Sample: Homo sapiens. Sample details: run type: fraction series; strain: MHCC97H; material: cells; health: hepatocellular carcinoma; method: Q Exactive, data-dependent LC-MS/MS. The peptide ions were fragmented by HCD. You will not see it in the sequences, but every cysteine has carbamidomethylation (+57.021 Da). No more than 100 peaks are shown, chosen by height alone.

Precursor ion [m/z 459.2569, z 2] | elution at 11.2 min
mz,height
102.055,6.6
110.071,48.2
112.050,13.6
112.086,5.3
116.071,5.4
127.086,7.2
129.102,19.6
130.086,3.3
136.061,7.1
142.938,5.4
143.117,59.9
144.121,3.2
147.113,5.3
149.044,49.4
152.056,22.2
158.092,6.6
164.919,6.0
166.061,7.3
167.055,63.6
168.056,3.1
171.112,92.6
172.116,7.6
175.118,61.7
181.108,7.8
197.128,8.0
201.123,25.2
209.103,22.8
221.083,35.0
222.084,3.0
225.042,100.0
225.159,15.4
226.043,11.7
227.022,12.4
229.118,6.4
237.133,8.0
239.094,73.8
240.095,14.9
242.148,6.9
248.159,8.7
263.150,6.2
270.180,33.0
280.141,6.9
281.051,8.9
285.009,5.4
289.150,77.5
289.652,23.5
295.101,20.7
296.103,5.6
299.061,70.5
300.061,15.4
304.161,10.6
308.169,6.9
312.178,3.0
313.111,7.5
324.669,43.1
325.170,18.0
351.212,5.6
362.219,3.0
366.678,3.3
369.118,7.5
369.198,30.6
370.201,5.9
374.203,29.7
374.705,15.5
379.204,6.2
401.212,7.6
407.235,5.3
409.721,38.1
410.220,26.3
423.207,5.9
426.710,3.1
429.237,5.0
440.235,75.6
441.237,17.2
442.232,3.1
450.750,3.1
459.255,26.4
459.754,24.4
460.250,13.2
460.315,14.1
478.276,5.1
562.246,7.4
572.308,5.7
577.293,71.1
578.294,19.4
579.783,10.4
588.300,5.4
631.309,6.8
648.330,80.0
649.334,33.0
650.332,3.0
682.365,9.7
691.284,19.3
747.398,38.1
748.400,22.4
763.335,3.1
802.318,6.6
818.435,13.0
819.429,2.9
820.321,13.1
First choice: VAVAHAGHR (99%)
Formula: C39H64N16O10
Monoisotopic mass: 916.4991 Da
Precursor error: +0.1 ppm
Explained intensity: 57%
Backbone bonds with an ion: 8 of 8
Species: Homo sapiens
Order taken from the database: none
What each peak is: 110.071 imm(H); 112.086 imm(R-NH3); 143.117 a2+; 144.121 a2+ M+1; 158.092 y1-NH3+; 171.112 b2+; 172.116 b2+ M+1; 175.118 y1+; 181.108 int AH-CO; 209.103 int AH; 242.148 int AVA; 270.180 b3+; 280.141 int AHA; 289.150 y5++; 289.652 y5++ M+1; 308.169 int VAH; 312.178 y2+; 324.669 y6++; 325.170 y6++ M+1; 369.198 y3+; 370.201 y3+ M+1; 374.203 y7++; 374.705 y7++ M+1; 401.212 y8-NH3++; 409.721 y8++; 410.220 y8++ M+1; 423.207 y4-NH3+; 440.235 y4+; 441.237 y4+ M+1; 459.255 parent++; 459.754 parent++ M+1; 478.276 b5+; 577.293 y5+; 578.294 y5+ M+1; 631.309 y6-NH3+; 648.330 y6+; 649.334 y6+ M+1; 650.332 y6+ M+2; 747.398 y7+; 748.400 y7+ M+1; 818.435 y8+